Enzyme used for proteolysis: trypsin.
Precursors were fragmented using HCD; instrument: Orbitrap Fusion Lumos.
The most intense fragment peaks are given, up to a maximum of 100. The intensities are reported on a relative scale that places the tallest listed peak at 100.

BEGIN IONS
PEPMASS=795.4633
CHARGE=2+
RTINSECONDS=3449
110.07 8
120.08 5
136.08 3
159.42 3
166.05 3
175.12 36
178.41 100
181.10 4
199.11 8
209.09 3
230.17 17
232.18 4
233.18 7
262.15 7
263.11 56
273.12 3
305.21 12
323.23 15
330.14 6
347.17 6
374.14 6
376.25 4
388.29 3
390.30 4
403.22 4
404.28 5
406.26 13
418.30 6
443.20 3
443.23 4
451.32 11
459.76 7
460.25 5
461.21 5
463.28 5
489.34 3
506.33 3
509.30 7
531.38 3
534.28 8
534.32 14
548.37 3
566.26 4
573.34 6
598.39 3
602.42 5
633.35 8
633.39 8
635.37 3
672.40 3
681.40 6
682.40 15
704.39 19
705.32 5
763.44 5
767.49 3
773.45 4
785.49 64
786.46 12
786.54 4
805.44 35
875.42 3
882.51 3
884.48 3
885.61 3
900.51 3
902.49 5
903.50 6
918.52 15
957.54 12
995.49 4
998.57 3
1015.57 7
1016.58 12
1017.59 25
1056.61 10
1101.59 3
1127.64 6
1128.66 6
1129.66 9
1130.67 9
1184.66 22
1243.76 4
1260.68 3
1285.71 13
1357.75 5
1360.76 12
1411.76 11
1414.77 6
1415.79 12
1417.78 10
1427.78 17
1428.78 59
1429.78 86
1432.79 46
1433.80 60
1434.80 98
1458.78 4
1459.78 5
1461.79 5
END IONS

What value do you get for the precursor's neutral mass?
1588.912 Da, i.e. (m/z − 1.00728) × 2.

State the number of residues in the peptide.
The peptide is 13 residues long.

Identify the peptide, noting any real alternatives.
(+304.21)-TGAVGDLVIIGDR
ID confidence: 0.99

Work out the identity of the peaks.
| m/z | ion |
|---|---|
| 175.12 | y1 |
| 347.17 | y3 |
| 460.25 | y4 |
| 573.34 | y5 |
| 672.40 | y6 |
| 785.49 | y7 |
| 900.51 | y8 |
| 957.54 | y9 |
| 1056.61 | y10 |
| 1127.64 | y11 |
| 1184.66 | y12 |
| 406.26 | b1 |
| 463.28 | b2 |
| 534.32 | b3 |
| 633.39 | b4 |
| 805.44 | b6 |
| 918.52 | b7 |
| 1017.59 | b8 |
| 1130.67 | b9 |
| 1243.76 | b10 |
| 273.12 | y2-NH3 |
| 330.14 | y3-NH3 |
| 443.23 | y4-NH3 |
| 882.51 | y8-H2O |
| 506.33 | a3 |
| 786.46 | p-H2O²⁺ |
| 305.21 | tag ion |
| 1128.66 | y11 13C |

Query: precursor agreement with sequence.
Calculated m/z: 795.4627; error: +0.7 ppm.

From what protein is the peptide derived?
Alanine--tRNA ligase, mitochondrial (AARS2, Q5JTZ9), residues 757 to 769.

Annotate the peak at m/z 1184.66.
For m/z 1184.66, the assignment is y12: the last 12 residues (GAVGDLVIIGDR), charge 1+.

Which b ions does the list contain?
b1, b2, b3, b4, b6, b7, b8, b9 and b10.